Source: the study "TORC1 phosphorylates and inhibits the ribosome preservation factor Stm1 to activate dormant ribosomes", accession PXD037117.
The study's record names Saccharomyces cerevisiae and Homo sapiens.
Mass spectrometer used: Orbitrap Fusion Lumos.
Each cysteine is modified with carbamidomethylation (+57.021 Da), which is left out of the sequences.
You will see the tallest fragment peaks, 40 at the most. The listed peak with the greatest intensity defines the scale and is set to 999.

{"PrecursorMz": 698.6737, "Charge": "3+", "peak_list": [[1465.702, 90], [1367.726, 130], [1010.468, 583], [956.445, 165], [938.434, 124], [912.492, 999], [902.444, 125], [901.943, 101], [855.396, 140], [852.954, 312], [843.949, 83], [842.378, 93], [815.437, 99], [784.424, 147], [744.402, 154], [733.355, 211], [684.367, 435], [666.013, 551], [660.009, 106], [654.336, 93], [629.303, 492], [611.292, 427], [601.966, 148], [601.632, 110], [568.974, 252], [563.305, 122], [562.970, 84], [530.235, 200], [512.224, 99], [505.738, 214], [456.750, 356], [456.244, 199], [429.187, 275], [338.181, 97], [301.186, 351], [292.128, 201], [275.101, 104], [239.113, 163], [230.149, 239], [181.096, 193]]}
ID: YQHTVPETKPAFNLS[Phospho]PGK (very strong)
Monoisotopic mass: 2092.9983 Da
Error: +0.5 ppm
Explained intensity: 90%
Cleavages seen: 9 of 17
Observed mass: 2092.999 Da
Order taken from the database: Y1-Q2, P6-E7, P10-A11, F12-S15, P16-K18
Peak annotations:
m/z 230.149: internal-TK
m/z 239.113: internal-HT
m/z 275.101: b2-NH3
m/z 292.128: b2
m/z 301.186: y3
m/z 338.181: internal-HTV
m/z 429.187: b3
m/z 456.244: internal-PETK
m/z 456.750: y9-H3PO4++
m/z 505.738: y9++
m/z 512.224: b4-H2O
m/z 530.235: b4
m/z 601.632: y16+++
m/z 601.966: y16+++ M+1
m/z 611.292: b5-H2O
m/z 629.303: b5
m/z 666.013: precursor-H3PO4+++
m/z 684.367: y13-H3PO4++
m/z 733.355: y13++
m/z 744.402: y7-H3PO4
m/z 784.424: y15-H3PO4++
m/z 815.437: y8-H3PO4
m/z 842.378: y7
m/z 852.954: y16-H3PO4++
m/z 855.396: b7
m/z 901.943: y16++
m/z 902.444: y16++ M+1
m/z 912.492: y9-H3PO4
m/z 938.434: b8-H2O
m/z 956.445: b8
m/z 1010.468: y9
m/z 1367.726: y13-H3PO4
m/z 1465.702: y13